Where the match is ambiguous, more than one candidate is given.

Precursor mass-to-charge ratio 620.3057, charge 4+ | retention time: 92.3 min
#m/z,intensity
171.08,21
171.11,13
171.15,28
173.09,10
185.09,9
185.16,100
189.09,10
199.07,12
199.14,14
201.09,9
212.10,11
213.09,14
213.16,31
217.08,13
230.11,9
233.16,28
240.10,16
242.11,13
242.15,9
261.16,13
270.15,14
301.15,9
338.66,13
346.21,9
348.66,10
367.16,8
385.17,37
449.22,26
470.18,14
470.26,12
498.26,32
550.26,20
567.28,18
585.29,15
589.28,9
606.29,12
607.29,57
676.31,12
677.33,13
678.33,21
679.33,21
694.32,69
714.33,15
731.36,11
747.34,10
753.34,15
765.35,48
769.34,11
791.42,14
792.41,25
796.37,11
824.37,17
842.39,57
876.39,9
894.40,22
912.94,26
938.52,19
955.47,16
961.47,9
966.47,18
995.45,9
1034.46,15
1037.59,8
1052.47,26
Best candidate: VIPATDLSEQISTAGTEASGTGNMK - strong, 90%
Modified residues: none; Elemental formula: C102H172N28O41S; Calculated mass: 2477.1955 Da; Precursor mass error: -0.7 ppm; Matched intensity: 48%; Bonds covered: 9 of 24; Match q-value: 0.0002; From protein: Alpha-1,4 glucan phosphorylase (pygl, A0A8C4IMS3); Location: 694-718; Protein's organism: Dicentrarchus labrax
Annotated peaks: 185.16 a2, 212.10 int TAG-H2O, 213.16 b2, 230.11 int TAG, 270.15 int PAT, 338.66 y7-H2O++, 385.17 int PATD, 449.22 y4, 498.26 int PATDL, 550.26 y5, 585.29 int PATDLS, 589.28 y6-H2O, 607.29 y6, 676.31 y7-H2O, 694.32 y7, 747.34 y8-H2O, 765.35 y8, 876.39 y9-H2O, 894.40 y9, 995.45 y10, 1034.46 y11-H2O, 1052.47 y11

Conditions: The biological source of the sample is Dicentrarchus labrax. Recorded for this sample: material: liver; time: 85 days of feeding. Proteolysis: trypsin. Which instrument? Q Exactive.